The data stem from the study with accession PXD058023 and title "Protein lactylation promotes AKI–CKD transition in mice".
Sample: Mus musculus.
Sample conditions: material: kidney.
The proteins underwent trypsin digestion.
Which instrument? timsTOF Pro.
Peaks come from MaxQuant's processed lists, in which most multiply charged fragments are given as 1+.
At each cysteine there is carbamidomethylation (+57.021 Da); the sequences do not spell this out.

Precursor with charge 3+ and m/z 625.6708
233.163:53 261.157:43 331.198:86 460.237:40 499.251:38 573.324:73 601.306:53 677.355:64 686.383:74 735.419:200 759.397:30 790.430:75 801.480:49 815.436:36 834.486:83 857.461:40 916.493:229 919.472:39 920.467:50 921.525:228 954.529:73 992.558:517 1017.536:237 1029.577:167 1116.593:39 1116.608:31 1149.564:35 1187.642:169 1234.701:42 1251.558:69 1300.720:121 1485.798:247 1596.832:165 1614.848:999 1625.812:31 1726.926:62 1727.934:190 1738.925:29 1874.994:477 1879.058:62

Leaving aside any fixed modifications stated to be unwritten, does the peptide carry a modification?
Yes, this peptide carries hydroxyisobutyrylation on K11.

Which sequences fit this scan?
FLENALAVTTK[hydroxyisobutyryl]YHGPK, 0.90

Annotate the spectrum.
ion	m/z
a2	233.16
b2	261.16
y5	601.31
y12^2	686.38
b7	759.40
y6	815.44
y7	916.49
y8	1017.54
y9	1116.61
y10	1187.64
y11	1300.72
y13	1485.80
y14-18	1596.83
y14	1614.85
y15	1727.93
p	1874.99

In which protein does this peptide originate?
Clustered mitochondria protein homolog (Cluh, Q5SW19), residues 1128 to 1143.

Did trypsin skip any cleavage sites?
Zero.

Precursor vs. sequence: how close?
The mass error is -1.7 ppm, as the calculated m/z is 625.6719.